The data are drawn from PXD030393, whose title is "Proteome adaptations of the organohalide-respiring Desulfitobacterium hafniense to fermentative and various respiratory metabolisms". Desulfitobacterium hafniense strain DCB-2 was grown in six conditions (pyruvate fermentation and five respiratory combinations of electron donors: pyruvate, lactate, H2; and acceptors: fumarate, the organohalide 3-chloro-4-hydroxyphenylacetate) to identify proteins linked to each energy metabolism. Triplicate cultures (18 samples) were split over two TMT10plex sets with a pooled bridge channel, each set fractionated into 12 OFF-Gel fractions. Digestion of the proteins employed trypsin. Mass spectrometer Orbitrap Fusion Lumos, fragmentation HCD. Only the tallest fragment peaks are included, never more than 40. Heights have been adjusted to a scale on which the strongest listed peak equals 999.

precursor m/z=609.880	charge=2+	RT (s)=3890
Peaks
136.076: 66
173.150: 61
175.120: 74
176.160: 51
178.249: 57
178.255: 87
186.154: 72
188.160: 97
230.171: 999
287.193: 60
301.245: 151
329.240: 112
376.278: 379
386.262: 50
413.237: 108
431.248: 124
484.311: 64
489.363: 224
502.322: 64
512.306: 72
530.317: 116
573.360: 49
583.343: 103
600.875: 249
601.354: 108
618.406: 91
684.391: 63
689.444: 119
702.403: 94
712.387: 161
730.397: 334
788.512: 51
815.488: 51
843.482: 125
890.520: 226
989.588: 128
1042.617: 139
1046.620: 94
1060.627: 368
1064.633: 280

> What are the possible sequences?
(+229.16)-VGGSAQ(+0.98)IK(+229.16)
Confidence: high
Not ruled out: nothing close

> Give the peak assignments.
230.17 (cleaved tag), 301.25 (a1), 329.24 (b1), 376.28 (y1), 386.26 (b2), 489.36 (y2), 502.32 (a4), 512.31 (b4-H2O), 530.32 (b4), 573.36 (a5), 583.34 (b5-H2O), 600.88 (prec-H2O(2+)), 601.35 (b5), 618.41 (y3), 689.44 (y4), 702.40 (a6), 712.39 (b6-H2O), 730.40 (b6), 815.49 (y6-H2O), 843.48 (b7), 890.52 (y7)